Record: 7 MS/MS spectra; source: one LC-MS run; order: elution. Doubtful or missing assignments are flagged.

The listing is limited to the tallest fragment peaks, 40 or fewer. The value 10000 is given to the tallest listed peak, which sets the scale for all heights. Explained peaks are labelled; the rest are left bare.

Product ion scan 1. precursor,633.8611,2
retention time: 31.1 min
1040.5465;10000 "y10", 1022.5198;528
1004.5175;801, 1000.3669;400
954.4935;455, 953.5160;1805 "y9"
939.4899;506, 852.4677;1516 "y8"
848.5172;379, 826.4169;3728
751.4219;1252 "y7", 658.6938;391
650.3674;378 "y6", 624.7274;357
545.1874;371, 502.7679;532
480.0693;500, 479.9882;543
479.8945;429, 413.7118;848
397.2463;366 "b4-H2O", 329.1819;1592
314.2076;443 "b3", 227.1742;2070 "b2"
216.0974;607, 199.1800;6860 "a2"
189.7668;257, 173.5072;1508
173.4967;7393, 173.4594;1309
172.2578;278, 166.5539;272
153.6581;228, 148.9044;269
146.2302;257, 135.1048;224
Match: IISTTTTSTLTK 90%
Bonds covered: 5 of 11

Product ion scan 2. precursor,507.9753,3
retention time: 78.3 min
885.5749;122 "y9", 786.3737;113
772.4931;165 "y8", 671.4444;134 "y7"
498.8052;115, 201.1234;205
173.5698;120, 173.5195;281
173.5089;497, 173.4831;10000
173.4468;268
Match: KHGNTVLTALGGILK 60%

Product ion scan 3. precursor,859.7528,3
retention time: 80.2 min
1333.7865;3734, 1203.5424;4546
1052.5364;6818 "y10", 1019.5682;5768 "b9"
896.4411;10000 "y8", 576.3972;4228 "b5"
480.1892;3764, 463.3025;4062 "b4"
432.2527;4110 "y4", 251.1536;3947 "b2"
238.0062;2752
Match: HILVINNSQFDDEGVYTAEVEGK 90%
Bonds covered: 7 of 22

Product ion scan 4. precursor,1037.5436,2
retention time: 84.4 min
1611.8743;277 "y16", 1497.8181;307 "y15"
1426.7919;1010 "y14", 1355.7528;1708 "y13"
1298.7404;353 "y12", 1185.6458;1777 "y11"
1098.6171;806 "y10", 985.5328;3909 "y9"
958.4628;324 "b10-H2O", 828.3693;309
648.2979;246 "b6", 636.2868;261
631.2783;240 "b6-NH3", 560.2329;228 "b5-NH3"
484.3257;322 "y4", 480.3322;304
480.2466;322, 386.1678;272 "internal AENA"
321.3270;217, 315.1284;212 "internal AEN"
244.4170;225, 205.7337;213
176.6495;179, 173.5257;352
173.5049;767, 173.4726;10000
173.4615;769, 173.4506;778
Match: VYAENAAGLSLPSETSPLVR 90%
Bonds covered: 9 of 19

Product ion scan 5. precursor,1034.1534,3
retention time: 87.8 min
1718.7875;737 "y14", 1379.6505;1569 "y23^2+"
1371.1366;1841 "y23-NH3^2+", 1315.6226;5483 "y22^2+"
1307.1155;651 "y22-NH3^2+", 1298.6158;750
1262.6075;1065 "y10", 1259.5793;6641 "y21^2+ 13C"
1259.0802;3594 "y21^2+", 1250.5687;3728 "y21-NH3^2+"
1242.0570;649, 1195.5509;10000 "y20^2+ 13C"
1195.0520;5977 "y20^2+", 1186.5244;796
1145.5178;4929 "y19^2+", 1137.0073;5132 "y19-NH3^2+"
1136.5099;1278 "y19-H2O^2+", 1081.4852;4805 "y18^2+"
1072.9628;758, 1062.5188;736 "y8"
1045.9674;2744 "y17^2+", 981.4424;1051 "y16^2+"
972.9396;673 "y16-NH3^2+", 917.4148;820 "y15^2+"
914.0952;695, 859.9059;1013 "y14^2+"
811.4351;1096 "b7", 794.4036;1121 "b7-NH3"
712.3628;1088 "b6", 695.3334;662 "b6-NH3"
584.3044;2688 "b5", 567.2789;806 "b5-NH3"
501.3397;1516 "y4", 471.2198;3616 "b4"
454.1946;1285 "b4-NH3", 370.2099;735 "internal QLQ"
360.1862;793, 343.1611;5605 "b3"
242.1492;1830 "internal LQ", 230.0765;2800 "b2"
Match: NDLQLQVQAEQDNLNDAEERC[Carboxymethyl]DQLIK 99%
Bonds covered: 14 of 25

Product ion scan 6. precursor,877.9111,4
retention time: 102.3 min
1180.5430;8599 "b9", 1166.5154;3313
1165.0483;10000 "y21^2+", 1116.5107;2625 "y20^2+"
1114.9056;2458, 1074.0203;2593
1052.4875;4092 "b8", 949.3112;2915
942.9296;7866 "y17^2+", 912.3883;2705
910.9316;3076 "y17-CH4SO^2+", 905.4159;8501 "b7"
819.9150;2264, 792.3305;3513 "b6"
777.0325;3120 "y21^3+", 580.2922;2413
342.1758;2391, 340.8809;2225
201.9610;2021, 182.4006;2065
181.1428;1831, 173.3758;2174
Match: FRC[Carboxymethyl]PETLFQPSFIGMESAGIHETTYNSIM[Oxidation]K 30%; alternatively FRC[Carboxymethyl]PETLFQPSFIGM[Oxidation]ESAGIHETTYNSIMK 25%
The doubt is over which residue is modified.

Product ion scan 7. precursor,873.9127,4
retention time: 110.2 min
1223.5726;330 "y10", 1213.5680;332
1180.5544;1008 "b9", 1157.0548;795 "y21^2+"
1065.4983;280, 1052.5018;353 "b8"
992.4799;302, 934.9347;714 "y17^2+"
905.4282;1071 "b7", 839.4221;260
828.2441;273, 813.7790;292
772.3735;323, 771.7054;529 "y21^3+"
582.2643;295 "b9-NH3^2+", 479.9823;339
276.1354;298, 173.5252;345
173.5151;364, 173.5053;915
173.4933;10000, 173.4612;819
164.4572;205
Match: FRC[Carboxymethyl]PETLFQPSFIGMESAGIHETTYNSIMK 60%

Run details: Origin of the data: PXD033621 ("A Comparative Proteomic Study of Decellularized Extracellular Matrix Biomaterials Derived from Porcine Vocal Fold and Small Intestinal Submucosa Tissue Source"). The sample material stems from Sus scrofa. The sample: material: vocal fold; treatment: native (not decellularized). The proteins had been digested by trypsin. Source instrument: Orbitrap Fusion.